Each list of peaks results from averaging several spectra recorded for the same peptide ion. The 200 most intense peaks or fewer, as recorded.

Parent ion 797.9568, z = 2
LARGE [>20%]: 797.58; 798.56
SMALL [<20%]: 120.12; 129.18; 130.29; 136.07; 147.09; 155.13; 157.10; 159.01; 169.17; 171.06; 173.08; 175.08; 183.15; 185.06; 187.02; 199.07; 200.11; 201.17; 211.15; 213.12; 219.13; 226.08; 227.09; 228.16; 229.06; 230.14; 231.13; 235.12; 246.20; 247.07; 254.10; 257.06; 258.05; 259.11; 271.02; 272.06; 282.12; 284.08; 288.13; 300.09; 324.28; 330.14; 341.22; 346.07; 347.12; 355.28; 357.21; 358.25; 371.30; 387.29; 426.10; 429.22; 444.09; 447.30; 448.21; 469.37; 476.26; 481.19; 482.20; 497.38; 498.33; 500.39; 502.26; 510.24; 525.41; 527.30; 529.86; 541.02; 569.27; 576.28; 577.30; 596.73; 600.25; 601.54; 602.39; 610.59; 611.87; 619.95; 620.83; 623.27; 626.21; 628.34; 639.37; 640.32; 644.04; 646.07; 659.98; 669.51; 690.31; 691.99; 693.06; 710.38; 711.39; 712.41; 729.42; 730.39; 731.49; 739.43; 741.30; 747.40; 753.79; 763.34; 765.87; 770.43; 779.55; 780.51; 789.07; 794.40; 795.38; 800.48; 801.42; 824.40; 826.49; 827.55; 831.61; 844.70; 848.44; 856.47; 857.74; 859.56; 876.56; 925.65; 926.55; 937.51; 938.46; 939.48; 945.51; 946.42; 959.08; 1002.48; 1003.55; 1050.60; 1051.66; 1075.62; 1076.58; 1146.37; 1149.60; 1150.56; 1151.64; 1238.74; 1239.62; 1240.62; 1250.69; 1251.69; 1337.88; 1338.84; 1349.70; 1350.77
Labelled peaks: 157.10 y1-H2O, 159.01 imm. W, 175.08 y1, 230.14 a2, 258.05 b2, 288.13 y2, 357.21 b3, 387.29 y3, 426.10 b4-H2O, 444.09 b4, 469.37 y8^2+, 500.39 y4, 527.30 b5-H2O, 619.95 y11^2+, 628.34 y5, 640.32 b6-H2O, 669.51 y12^2+, 729.42 y6, 789.07 precursor-H2O^2+, 795.38 b7, 800.48 y7, 848.44 b8-H2O, 937.51 y8, 938.46 y8 iso1, 1050.60 y9, 1051.66 y9 iso1, 1151.64 y10, 1238.74 y11, 1239.62 y11 iso1, 1337.88 y12, 1338.84 y12 iso1
Shortlist:
#1 AWVSTLHATQLVLR, probability 99%
Formula: C73H119N21O19
Share of listed intensity explained: 19%
Cleavages seen: 12 of 13

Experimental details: The sample comes from Zea mays. For these spectra the fragmentation method was HCD. Low-resolution MS/MS; allow 0.5 m/z on fragment masses.